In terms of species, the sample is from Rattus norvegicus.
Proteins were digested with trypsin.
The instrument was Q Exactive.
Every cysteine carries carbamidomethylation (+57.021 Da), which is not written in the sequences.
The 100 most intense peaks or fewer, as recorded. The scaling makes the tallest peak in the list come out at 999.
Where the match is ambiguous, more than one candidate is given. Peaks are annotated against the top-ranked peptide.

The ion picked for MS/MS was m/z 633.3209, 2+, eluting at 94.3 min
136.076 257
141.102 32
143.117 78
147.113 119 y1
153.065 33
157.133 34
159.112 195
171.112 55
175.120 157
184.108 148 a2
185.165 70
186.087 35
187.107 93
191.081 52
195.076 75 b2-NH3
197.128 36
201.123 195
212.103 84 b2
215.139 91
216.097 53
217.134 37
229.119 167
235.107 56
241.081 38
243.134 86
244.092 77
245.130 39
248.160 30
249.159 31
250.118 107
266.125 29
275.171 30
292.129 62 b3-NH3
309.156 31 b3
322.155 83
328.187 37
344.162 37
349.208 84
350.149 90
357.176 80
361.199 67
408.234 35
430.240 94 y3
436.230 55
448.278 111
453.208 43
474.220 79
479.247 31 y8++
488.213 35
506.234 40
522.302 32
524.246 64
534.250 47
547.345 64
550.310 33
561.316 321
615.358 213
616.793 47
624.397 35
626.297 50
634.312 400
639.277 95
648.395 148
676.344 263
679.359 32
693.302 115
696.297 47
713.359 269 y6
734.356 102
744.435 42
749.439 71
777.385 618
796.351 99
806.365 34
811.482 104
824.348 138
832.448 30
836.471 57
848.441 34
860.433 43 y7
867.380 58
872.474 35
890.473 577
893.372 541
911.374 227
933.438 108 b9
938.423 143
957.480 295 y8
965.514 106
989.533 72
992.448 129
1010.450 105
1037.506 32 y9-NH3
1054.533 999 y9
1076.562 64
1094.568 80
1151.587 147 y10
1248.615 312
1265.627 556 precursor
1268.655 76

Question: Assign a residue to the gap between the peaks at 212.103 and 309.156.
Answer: Here the gap is 97.053, a match for proline (P) with its residue mass of 97.053.

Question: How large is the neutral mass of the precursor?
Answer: The calculation (m/z − 1.00728) × 2 returns 1264.627 Da.

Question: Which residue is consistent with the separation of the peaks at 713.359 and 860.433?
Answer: Gap: 147.074 | Match: phenylalanine (F) | Residue mass: 147.068

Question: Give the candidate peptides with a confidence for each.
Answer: NPPPFPGEPWK
Estimated confidence: 99%
Probably co-isolated: SVEHADGQSVLTDSLWR [z=3] - y1 175.120, b2 187.107, y2 361.199, b4 453.208, b5 524.246, y4 561.316, b6 639.277, y5 676.344, b7 696.297, y6 777.385, b8 824.348, y7 890.473, b10 1010.450